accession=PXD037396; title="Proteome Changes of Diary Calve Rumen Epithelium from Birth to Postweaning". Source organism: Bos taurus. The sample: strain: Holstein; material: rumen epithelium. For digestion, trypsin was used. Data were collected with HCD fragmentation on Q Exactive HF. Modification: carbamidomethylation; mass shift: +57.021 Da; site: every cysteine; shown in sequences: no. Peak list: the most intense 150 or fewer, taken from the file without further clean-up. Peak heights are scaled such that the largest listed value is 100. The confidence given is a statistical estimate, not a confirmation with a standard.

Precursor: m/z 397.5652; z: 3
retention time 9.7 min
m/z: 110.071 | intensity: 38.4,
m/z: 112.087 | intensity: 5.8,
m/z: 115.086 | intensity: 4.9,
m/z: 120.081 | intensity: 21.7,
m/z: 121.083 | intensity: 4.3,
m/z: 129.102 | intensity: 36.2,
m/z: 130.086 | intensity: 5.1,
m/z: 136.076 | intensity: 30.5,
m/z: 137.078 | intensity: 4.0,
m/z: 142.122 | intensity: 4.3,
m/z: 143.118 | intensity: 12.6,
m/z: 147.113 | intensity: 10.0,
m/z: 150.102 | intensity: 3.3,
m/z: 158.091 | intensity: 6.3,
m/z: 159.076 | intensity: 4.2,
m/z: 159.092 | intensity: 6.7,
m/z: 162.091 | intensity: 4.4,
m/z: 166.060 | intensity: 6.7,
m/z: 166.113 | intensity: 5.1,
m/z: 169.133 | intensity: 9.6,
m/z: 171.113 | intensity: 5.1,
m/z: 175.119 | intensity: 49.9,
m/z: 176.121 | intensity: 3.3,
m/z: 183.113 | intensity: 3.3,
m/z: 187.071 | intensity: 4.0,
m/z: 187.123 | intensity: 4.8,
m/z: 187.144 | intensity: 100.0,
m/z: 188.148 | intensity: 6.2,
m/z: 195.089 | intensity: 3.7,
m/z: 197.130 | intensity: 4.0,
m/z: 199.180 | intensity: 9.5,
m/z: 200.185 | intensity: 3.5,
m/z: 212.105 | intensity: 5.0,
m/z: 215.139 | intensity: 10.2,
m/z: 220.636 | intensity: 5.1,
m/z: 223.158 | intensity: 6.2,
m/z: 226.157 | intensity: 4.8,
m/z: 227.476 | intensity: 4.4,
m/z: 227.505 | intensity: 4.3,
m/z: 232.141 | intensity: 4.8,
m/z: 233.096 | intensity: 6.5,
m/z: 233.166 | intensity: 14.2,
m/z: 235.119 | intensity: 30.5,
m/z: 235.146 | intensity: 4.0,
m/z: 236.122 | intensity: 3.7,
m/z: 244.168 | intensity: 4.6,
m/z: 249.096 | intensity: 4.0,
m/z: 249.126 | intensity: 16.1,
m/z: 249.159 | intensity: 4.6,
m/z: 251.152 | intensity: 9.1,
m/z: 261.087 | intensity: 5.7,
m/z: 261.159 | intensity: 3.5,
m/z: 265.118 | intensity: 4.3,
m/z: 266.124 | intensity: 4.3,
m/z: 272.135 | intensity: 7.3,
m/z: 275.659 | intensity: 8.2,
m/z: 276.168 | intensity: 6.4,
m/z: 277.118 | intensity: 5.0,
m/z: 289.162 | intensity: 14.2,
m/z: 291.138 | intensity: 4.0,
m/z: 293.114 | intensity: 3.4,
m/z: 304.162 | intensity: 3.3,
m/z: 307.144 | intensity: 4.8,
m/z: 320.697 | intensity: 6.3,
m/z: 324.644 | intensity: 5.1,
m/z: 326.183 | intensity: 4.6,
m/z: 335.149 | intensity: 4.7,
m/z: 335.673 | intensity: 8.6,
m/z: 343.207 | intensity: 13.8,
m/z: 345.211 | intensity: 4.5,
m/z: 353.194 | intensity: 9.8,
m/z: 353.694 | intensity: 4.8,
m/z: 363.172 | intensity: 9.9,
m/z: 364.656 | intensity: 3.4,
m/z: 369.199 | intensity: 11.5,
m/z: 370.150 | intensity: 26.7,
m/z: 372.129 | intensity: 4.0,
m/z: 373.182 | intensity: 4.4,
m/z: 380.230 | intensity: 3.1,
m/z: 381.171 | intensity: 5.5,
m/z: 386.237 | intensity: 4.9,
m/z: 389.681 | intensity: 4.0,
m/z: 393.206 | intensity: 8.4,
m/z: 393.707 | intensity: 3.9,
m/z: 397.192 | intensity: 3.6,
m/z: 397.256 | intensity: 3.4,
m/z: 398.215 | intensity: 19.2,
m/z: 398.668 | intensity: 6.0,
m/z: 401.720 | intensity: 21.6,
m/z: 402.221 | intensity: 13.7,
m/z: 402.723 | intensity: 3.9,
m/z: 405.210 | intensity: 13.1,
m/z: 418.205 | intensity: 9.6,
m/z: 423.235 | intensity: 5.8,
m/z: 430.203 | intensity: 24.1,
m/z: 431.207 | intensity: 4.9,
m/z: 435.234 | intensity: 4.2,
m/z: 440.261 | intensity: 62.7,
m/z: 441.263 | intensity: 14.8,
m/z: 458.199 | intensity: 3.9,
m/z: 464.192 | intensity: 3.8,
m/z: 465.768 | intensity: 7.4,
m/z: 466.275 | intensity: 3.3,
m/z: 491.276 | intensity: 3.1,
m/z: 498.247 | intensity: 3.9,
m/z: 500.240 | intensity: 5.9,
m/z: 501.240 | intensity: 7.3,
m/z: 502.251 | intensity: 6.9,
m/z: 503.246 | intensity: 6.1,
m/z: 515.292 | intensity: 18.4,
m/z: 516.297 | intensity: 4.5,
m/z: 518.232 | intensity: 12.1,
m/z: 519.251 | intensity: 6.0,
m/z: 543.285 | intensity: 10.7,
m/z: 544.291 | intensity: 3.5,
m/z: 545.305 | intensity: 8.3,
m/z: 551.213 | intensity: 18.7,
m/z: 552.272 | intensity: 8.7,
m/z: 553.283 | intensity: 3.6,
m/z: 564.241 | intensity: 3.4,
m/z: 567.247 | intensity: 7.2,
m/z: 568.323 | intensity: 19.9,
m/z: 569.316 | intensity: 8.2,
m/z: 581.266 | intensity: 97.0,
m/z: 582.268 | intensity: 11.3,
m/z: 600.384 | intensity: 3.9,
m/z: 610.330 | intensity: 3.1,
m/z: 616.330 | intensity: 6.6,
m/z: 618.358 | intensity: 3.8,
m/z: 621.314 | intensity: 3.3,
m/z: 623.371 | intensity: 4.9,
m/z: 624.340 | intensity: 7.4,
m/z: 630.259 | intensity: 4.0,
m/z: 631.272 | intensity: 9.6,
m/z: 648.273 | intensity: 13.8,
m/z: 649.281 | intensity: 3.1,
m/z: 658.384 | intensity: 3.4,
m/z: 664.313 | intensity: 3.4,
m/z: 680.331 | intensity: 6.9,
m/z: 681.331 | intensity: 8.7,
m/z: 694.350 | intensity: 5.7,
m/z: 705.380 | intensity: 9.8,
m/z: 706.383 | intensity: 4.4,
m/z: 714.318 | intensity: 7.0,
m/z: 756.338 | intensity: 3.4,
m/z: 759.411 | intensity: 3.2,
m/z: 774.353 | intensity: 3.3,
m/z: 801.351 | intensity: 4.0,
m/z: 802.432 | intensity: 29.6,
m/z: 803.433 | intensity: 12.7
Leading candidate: LFKPHQPPAR, 99%
Formula: C56H87N17O12
Bond coverage: 7 of 9
Protein's organism: Bos taurus
Measured neutral mass: 1189.674 Da
Order taken from the database: L1-F2, P8-A9
Peaks accounted for: y4 440.261, y1 175.119, H immonium 110.071, y7 802.432, F immonium 120.081, y7++ 401.720, y5 568.323, y4 13C 441.263, a2 233.166, y3 343.207, y7++ 13C 402.221, y7 13C 803.433, y6++ 353.194, y6 705.380, y7-NH3++ 393.206, y8++ 465.768, y1-NH3 158.091, R-NH3 immonium 112.087, y4-NH3 423.235, y4++ 220.636, b5 623.371, y6++ 13C 353.694, y3-NH3 326.183, y6 13C 706.383, F immonium 13C 121.083, b4-NH3++ 235.146, y7-NH3++ 13C 393.707, y7++ 13C2 402.723, b2 261.159, y1 13C 176.121, int KPHQ 491.276